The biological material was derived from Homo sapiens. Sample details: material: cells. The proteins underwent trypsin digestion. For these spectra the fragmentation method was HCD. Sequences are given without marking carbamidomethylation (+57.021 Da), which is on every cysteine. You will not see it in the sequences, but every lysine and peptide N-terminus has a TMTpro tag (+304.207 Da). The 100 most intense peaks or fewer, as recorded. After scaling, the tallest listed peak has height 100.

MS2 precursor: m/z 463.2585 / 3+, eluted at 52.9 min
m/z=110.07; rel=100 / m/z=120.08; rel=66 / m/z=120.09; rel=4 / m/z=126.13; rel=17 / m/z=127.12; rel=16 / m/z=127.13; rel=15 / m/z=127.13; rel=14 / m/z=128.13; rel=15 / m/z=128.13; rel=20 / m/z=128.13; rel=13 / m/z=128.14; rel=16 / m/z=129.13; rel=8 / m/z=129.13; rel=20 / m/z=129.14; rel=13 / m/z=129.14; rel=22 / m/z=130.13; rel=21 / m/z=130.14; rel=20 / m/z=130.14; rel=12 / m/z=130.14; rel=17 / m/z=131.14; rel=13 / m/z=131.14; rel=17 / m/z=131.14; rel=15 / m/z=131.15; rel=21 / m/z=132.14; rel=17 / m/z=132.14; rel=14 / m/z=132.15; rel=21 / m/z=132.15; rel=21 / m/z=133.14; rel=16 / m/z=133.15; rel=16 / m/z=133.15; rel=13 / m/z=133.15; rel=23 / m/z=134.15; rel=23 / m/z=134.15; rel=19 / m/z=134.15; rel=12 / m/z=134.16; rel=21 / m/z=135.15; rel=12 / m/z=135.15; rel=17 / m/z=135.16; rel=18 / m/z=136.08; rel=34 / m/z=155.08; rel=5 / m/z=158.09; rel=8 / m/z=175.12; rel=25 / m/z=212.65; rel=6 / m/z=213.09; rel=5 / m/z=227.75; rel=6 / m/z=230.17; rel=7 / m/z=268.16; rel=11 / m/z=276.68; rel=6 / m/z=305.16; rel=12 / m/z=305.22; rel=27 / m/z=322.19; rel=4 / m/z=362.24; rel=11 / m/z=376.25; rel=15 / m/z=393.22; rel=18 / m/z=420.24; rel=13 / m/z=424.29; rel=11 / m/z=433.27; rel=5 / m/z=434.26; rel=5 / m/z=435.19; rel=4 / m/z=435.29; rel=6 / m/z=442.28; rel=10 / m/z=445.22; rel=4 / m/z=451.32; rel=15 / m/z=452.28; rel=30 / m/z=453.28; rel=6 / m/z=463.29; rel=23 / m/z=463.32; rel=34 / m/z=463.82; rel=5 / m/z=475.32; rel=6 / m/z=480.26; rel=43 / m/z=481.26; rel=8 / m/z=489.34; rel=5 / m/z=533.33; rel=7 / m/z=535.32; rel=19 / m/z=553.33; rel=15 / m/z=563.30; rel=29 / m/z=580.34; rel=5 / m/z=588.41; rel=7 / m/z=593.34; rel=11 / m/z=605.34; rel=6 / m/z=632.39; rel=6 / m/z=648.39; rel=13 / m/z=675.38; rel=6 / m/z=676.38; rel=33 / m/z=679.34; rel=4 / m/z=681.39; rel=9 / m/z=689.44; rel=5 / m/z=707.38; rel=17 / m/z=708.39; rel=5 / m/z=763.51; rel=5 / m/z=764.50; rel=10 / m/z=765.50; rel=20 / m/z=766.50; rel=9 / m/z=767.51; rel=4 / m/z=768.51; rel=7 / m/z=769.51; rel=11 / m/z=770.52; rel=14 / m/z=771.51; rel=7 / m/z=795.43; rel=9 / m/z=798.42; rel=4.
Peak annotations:
- y1 +R, 175.12
- y2 +F, 322.19
- y3 +A, 393.22
- y4 +S, 480.26
- y5 +L, 593.34
- y6 +N, 707.38
- b1 +F, 452.28
- b2 +T, 553.33
- b3 +Q, 681.39
- b4 +N, 795.43
- y1-NH3, 158.09
- y2-NH3, 305.16
- b2-H2O, 535.32
- a1, 424.29
- Imm-F, 120.08
- whole tag, 305.22
- reporter, 126.13
- reporter, 127.12
- reporter, 127.13
- reporter, 127.13
- reporter, 128.13
- reporter, 128.13
- reporter, 128.13
- reporter, 128.14
- reporter, 129.13
- reporter, 129.13
- reporter, 129.14
- reporter, 129.14
- reporter, 130.13
- reporter, 130.14
- reporter, 130.14
- reporter, 130.14
- reporter, 131.14
- reporter, 131.14
- reporter, 131.14
- reporter, 131.15
- reporter, 132.14
- reporter, 132.14
- reporter, 132.15
- reporter, 132.15
- reporter, 133.14
- reporter, 133.15
- reporter, 133.15
- reporter, 133.15
- reporter, 134.15
- reporter, 134.15
- reporter, 134.15
- reporter, 134.16
- reporter, 135.15
- reporter, 135.15
- reporter, 135.16
- b1 M+1, 453.28
- y4 M+1, 481.26
- y6 M+1, 708.39
Top candidate: FTQNLSAFR
How sure: very strong
PTMs: only the fixed ones | Calculated monoisotopic mass: 1386.7580 Da | Precursor mass error: -3.1 ppm | Share of listed intensity explained: 63% | Bond coverage: 8 of 8 | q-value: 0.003 | Protein match: Exportin-7 (XPO7, Q9UIA9) | Position in protein: 1058-1066 | Protein's organism: Homo sapiens